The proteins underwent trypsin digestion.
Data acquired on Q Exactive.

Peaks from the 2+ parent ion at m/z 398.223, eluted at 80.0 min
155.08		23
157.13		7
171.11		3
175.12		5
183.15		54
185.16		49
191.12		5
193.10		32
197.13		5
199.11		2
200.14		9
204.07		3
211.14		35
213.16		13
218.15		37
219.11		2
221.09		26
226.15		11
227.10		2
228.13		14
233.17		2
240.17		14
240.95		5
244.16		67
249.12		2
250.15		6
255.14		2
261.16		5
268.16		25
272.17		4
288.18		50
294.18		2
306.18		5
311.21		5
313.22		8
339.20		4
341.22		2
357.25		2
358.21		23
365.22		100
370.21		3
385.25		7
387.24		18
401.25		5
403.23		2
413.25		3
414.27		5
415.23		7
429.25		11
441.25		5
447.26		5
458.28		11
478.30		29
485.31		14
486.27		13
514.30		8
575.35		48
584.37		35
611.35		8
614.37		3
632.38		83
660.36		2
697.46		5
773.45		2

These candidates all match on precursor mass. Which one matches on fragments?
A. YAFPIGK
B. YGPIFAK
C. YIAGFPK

B fits best. Tally of matched b and y ions: 2 for A, 7 for B and 2 for C.

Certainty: high
Peaks accounted for:
  218.15 y2+
  365.22 y3+
  478.30 y4+
  575.35 y5+
  288.18 y5++
  632.38 y6+
  221.09 b2+
  200.14 y2-H2O+
  193.10 a2+
  155.08 int. GP
  183.15 int. PI-CO
  191.12 int. FA-CO
  211.14 int. PI
  219.11 int. FA
  233.17 int. IF-CO
  261.16 int. IF
  268.16 int. GPI
  358.21 int. PIF
  415.23 int. GPIF
  429.25 int. PIFA